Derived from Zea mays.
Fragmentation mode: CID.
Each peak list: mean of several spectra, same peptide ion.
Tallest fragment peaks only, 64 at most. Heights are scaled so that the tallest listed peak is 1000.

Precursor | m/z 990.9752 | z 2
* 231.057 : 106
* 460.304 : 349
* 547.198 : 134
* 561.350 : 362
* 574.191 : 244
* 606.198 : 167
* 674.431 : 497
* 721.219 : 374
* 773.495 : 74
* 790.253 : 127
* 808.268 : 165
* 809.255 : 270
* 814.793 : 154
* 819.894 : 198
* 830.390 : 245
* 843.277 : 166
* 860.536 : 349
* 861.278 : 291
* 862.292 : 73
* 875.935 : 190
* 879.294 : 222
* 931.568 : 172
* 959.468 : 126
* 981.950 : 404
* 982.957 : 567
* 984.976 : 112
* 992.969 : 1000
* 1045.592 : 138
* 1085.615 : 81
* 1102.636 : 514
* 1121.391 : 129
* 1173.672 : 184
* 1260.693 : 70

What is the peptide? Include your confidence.
1. DDIDDM[+15.9949]SAGNASVLTTVLK | 99%

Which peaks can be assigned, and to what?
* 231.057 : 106 b2+
* 460.304 : 349 y4+
* 547.198 : 134 ?
* 561.350 : 362 y5+
* 574.191 : 244 b5+
* 606.198 : 167 ?
* 674.431 : 497 y6+
* 721.219 : 374 b6+
* 773.495 : 74 y7+
* 790.253 : 127 b7-H2O+
* 808.268 : 165 b7+
* 809.255 : 270 ?
* 814.793 : 154 ?
* 819.894 : 198 ?
* 830.390 : 245 ?
* 843.277 : 166 ?
* 860.536 : 349 y8+
* 861.278 : 291 b8-H2O+
* 862.292 : 73 b8-H2O+ 13C
* 875.935 : 190 y17++
* 879.294 : 222 b8+
* 931.568 : 172 y9+
* 959.468 : 126 ?
* 981.950 : 404 prec-H2O++
* 982.957 : 567 ?
* 984.976 : 112 ?
* 992.969 : 1000 ?
* 1045.592 : 138 y10+
* 1085.615 : 81 y11-NH3+
* 1102.636 : 514 y11+
* 1121.391 : 129 b11+
* 1173.672 : 184 y12+
* 1260.693 : 70 y13+

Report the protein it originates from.
Sucrose-phosphate synthase (SPS, P31927), residues 530 to 548.

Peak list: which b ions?
b2, b5, b6, b7, b8 and b11.

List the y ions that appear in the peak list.
y4, y5, y6, y7, y8, y9, y10, y11, y12, y13 and y17.

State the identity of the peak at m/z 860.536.
m/z 860.536 is identified as y8+, representing the last 8 residues (SVLTTVLK), charge 1+.